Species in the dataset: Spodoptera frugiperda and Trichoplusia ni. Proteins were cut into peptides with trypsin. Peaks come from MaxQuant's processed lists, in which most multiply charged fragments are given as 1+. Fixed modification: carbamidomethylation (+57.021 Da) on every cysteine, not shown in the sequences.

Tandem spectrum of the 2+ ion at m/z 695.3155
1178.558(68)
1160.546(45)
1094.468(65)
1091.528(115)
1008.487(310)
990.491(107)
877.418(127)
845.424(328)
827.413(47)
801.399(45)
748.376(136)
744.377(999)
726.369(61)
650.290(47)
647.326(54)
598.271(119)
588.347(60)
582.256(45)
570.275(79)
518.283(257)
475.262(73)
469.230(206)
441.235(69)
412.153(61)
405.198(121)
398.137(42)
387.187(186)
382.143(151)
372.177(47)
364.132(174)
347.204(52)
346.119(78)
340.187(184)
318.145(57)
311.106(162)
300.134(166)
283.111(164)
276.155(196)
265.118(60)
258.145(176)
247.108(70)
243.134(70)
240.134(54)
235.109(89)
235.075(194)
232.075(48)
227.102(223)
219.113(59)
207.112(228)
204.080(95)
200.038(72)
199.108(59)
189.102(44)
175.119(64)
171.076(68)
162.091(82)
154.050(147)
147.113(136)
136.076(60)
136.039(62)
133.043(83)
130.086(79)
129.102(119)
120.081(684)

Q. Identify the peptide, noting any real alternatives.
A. FSM[Oxidation]YTPELEEK
Confidence: 0.99

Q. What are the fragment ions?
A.
| m/z | ion |
|---|---|
| 147.11 | y1 |
| 276.16 | y2 |
| 405.20 | y3 |
| 518.28 | y4 |
| 647.33 | y5 |
| 744.38 | y6 |
| 845.42 | y7 |
| 1008.49 | y8 |
| 235.11 | b2 |
| 382.14 | b3 |
| 129.10 | y1-H2O |
| 130.09 | y1-NH3 |
| 258.15 | y2-H2O |
| 387.19 | y3-H2O |
| 726.37 | y6-H2O |
| 827.41 | y7-H2O |
| 1091.53 | y9-CH4SO |
| 1178.56 | y10-CH4SO |
| 318.15 | b3-CH4SO |
| 364.13 | b3-H2O |
| 582.26 | b5-CH4SO |
| 207.11 | a2 |
| 199.11 | int. TP |
| 227.10 | int. PE |
| 235.08 | int. SM[Oxidation] |
| 243.13 | int. EL |
| 247.11 | int. YT-H2O |
| 265.12 | int. YT |
| 283.11 | int. M[Oxidation]Y-CO |
| 311.11 | int. M[Oxidation]Y |
| 340.19 | int. PEL |
| 372.18 | int. ELE |
| 398.14 | int. SM[Oxidation]Y |
| 412.15 | int. M[Oxidation]YT |
| 441.24 | int. TPEL |
| 469.23 | int. PELE |
| 598.27 | int. PELEE |
| 120.08 | imm(F) |
| 136.08 | imm(Y) |

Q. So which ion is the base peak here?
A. Assignment for m/z 744.377: y6, i.e. the last 6 residues (PELEEK), charge 1+.

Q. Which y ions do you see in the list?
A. y1, y2, y3, y4, y5, y6, y7 and y8.

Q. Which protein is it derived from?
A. Isochorismatase domain-containing protein 1 (LOC118280026, A0A9R0DIW2, Spodoptera frugiperda), residues 87 to 97.